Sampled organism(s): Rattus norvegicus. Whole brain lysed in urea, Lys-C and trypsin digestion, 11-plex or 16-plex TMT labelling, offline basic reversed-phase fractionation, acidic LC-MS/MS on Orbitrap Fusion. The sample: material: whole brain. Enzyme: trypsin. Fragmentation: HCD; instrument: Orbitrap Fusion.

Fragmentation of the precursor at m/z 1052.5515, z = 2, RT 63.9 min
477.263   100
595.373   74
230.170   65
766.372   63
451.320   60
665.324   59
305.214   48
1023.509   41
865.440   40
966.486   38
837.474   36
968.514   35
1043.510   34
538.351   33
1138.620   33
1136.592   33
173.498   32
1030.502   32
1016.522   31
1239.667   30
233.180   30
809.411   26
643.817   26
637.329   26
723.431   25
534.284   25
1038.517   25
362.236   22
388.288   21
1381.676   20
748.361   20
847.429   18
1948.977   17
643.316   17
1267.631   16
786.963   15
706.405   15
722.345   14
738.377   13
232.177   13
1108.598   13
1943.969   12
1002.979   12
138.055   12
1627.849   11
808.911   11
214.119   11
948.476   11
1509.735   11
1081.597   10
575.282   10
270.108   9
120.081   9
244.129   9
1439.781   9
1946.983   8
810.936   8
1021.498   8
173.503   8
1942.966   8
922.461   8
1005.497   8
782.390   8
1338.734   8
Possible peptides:
  (+304.21)-GDGMTVTGLMNQGSK(+304.21) [99%]
Modifications: a TMTpro tag on the N-terminus and a TMTpro tag on K15
Error: -3.1 ppm
Intensity explained: 65%
Order taken from the database: none
Identified fragments: 451.32 [y1]; 538.35 [y2]; 595.37 [y3]; 723.43 [y4]; 837.47 [y5]; 968.51 [y6]; 1081.60 [y7]; 1138.62 [y8]; 1239.67 [y9]; 1338.73 [y10]; 1439.78 [y11]; 1627.85 [y13]; 362.24 [b1]; 477.26 [b2]; 534.28 [b3]; 665.32 [b4]; 766.37 [b5]; 865.44 [b6]; 966.49 [b7]; 1023.51 [b8]; 1136.59 [b9]; 1267.63 [b10]; 1381.68 [b11]; 1509.74 [b12]; 706.41 [y4-NH3]; 748.36 [b5-H2O]; 847.43 [b6-H2O]; 948.48 [b7-H2O]; 1005.50 [b8-H2O]; 637.33 [a4]; 738.38 [a5]; 1108.60 [a9]; 305.21 [tag ion]